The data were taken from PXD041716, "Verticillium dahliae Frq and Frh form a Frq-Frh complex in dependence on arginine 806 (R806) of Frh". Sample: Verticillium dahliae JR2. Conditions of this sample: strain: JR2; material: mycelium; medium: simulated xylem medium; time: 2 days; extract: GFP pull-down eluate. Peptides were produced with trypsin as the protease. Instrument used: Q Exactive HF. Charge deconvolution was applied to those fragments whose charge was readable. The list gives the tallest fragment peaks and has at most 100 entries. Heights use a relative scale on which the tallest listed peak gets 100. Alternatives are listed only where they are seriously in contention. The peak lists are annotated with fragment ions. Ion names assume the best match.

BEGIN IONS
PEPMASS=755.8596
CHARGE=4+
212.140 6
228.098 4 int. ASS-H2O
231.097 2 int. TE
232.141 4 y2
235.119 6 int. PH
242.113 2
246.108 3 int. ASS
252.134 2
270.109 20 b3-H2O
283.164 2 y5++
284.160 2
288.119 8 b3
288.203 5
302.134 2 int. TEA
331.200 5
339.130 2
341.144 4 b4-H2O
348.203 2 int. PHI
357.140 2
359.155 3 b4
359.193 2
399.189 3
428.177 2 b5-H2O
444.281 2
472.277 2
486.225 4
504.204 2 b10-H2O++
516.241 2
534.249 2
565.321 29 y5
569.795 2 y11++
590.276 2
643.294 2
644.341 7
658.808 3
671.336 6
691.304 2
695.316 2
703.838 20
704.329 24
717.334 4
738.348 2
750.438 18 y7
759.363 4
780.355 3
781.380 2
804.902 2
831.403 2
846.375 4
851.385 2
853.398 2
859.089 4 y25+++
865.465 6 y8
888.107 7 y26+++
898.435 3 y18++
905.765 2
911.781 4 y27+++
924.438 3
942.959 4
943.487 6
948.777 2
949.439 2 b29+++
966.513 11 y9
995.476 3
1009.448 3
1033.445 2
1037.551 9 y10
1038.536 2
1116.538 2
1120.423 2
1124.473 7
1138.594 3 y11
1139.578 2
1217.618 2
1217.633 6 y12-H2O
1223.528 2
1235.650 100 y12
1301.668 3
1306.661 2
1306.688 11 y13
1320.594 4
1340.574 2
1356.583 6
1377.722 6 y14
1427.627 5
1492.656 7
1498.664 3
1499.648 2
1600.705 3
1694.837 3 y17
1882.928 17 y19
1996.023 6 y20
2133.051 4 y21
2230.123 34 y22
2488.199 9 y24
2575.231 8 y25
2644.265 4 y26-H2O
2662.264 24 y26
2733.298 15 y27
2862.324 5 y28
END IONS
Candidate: GTEASSEEPHISTSTEAAPTATDGKPHVGR - high
Share of listed intensity explained: 66%; Cleavages seen: 22 of 29; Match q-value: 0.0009; Protein match: Tctex-1 family protein (BJF96_g7085, A0A2J8BXW4); Position in protein: 91-120; Protein's organism: Verticillium dahliae; Precursor neutral mass: 3019.409 Da